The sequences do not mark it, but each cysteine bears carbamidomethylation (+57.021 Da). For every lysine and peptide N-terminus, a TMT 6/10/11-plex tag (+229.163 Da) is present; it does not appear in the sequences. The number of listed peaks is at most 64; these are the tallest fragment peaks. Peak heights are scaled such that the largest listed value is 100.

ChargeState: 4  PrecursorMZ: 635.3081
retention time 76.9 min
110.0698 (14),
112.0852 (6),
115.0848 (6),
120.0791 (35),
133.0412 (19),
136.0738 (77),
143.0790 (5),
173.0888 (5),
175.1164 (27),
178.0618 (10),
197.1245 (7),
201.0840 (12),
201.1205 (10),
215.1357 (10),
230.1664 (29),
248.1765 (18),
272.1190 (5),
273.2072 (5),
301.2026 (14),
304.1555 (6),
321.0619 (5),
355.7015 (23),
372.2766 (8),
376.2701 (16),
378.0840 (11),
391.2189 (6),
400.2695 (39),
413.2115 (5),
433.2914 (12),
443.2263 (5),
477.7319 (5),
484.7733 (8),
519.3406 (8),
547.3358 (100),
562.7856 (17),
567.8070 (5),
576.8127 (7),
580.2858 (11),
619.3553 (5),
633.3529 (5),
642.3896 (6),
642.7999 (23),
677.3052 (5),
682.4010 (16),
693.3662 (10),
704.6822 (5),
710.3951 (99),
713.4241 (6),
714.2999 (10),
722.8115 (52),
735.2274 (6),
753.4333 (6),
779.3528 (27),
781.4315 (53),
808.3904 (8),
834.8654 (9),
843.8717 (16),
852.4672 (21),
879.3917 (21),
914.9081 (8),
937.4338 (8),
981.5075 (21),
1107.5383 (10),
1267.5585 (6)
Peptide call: AVFYAAEICCGLEDLHRER
Confidence: 0.99
Monoisotopic mass: 2537.2358 Da
Precursor error: -12.8 ppm
Share of listed intensity explained: 86%
Protein: G protein-coupled receptor kinase 6 (Grk6, O70293)
Location: 288-306
Organism: Mus musculus
Neutral mass: 2537.203 Da
Fragment matches: y1 +R = 175.12, y2 +E = 304.16, y5++ +LHR = 355.70, y6++ +D = 413.21, y7++ +E = 477.73, y9++ +GL = 562.79, y10++ +C = 642.80, y11++ +C = 722.81, y12++ +I = 779.35, y13++ +E = 843.87, y14++ +A = 879.39, y15++ +A = 914.91, b1 +A = 301.20, b2 +V = 400.27, b3 +F = 547.34, b4 +Y = 710.40, b5 +A = 781.43, b6 +A = 852.47, b7 +E = 981.51, y3-NH3 = 443.23, y4-NH3 = 580.29, y5-NH3 = 693.37, y6-NH3 = 808.39, y7-NH3 = 937.43, y9-NH3 = 1107.54, y10-NH3 = 1267.56, y11-NH3++ = 714.30, y13-H2O++ = 834.87, a1 = 273.21, a2 = 372.28, a3 = 519.34, a4 = 682.40, a5 = 753.43, AA-CO internal = 115.08, AA internal = 143.08, AE-CO internal = 173.09, AE internal = 201.08, AAE internal = 272.12, CC internal = 321.06, CCG internal = 378.08, Imm-H = 110.07, Imm-R-NH3 = 112.09, Imm-F = 120.08, Imm-C(cam) = 133.04, Imm-Y = 136.07, cleaved tag = 230.17

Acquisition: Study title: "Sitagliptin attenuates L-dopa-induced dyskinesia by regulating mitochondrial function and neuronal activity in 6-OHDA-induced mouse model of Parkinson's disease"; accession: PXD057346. Sample species: Mus musculus. Experimental condition: run type: fraction series; material: striatum; mixed conditions: vehicle + L-dopa and sitagliptin + L-dopa; fraction: fraction 01. The proteins had been digested by trypsin. Setup: Orbitrap Exploris 240, HCD.